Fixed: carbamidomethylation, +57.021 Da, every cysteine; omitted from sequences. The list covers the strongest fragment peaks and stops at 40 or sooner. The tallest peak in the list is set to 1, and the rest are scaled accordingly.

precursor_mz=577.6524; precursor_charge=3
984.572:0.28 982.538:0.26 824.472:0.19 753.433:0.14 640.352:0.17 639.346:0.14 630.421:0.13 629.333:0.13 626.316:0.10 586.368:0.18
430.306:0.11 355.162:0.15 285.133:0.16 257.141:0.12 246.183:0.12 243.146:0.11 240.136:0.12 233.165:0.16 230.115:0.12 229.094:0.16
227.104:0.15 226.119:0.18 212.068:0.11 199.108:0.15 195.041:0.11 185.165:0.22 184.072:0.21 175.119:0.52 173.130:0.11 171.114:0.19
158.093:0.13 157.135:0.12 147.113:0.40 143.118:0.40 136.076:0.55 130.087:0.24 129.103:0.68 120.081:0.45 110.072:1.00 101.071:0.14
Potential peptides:
1. NNYNKIPEQSLALVK - strong
Mods: none | Monoisotopic mass: 1729.9363 Da | Mass error: -0.5 ppm | Bonds covered: 6 of 14 | Species: Neurospora crassa | Precursor neutral mass: 1729.935 Da | Order not fixed by the main ion series: Y3-I6, P7-Q9, S10-L11, A12-L13
Labelled peaks: y1-H2O at 129.103 | imm. Y at 136.076 | y1 at 147.113 | y9 at 984.572 | y1-NH3 at 130.087 | b2 at 229.094 | int PEQ at 355.162 | imm. Q at 101.071 | y6 at 630.421 | y2 at 246.183 | y4 at 430.306 | b2-NH3 at 212.068 | int PEQSLA at 626.316

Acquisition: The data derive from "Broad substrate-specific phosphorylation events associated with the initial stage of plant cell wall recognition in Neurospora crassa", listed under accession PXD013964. Source species: Neurospora crassa. Recorded for this sample: strain: FGSC 2489; genotype: wild type; medium: Vogel's salts, pre-grown on 2% sucrose; treatment: D-galacturonic acid + L-rhamnose; dose: 1 mM each; time: 2 minute. Digestion protease: trypsin. The instrument was Q Exactive.